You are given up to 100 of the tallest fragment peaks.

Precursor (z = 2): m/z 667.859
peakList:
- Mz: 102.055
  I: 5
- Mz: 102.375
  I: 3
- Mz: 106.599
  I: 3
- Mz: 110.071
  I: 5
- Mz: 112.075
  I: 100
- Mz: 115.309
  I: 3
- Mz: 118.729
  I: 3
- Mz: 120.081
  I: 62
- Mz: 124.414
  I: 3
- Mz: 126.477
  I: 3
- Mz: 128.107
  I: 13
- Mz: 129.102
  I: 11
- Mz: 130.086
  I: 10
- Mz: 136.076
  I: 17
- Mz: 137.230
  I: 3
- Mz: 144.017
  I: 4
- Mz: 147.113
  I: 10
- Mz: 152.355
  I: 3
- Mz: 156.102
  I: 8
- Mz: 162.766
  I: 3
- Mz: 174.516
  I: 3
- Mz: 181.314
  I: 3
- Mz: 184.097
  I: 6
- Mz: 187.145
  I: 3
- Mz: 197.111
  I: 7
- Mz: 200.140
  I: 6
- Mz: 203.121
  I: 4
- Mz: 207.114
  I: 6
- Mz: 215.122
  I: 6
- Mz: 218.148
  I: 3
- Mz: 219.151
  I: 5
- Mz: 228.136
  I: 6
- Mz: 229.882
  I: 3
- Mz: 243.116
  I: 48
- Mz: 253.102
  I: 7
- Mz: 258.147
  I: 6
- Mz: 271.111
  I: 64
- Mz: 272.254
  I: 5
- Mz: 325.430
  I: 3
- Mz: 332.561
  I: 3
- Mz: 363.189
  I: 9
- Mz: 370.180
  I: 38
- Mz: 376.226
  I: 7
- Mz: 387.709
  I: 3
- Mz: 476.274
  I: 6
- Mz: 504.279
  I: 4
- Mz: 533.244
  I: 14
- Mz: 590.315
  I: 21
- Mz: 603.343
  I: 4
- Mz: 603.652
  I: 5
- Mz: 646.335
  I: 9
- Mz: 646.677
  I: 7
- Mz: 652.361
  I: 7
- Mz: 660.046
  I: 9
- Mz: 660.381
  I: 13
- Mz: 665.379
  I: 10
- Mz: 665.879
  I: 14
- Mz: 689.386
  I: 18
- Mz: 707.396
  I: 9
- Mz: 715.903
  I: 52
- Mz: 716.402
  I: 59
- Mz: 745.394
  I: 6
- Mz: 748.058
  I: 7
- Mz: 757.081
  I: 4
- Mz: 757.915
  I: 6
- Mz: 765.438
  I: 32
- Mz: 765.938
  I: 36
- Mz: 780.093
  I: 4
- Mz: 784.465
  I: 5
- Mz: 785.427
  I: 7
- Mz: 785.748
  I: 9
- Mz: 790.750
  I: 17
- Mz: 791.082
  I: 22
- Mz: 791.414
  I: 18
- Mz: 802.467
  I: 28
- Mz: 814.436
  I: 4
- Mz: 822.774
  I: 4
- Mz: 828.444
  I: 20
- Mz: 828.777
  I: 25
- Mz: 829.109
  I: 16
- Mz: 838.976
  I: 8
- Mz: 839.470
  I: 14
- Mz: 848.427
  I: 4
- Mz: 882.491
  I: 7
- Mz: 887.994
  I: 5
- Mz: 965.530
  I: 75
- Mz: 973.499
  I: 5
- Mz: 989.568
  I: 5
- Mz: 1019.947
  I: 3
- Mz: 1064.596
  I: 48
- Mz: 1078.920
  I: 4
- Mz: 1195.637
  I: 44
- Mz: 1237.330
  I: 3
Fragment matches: 147.113 (y1), 363.189 (y3), 476.274 (y4), 590.315 (y5), 689.386 (y6), 802.467 (y7), 965.530 (y8), 1064.596 (y9), 1195.637 (y10), 271.111 (b2), 370.180 (b3), 533.244 (b4), 646.335 (b5), 745.394 (b6), 129.102 (y1-H2O), 130.086 (y1-NH3), 258.147 (y2-H2O), 784.465 (y7-H2O), 253.102 (b2-H2O), 112.075 (a1), 243.116 (a2), 200.140 (int. NL-CO), 228.136 (int. NL), 376.226 (int. VYL), 102.055 (Imm-E), 136.076 (Imm-Y)
Candidates, best first:
1) (ac)-PMVYLVNLSEK: very strong, 99%
PTMs: acetylation on the N-terminus
Molecular formula: C61H99N13O18S
Calculated monoisotopic mass: 1333.6952 Da
Share of listed intensity explained: 48%
Bonds covered: 9 of 10
Source protein: Obg-like ATPase 1 (OLA1, Q9NTK5)
Residues: 224-234
Stretches of unproven order: S9-E10

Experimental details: Sample source (organism): Homo sapiens. Protease used: trypsin. Fragment ions were generated by HCD.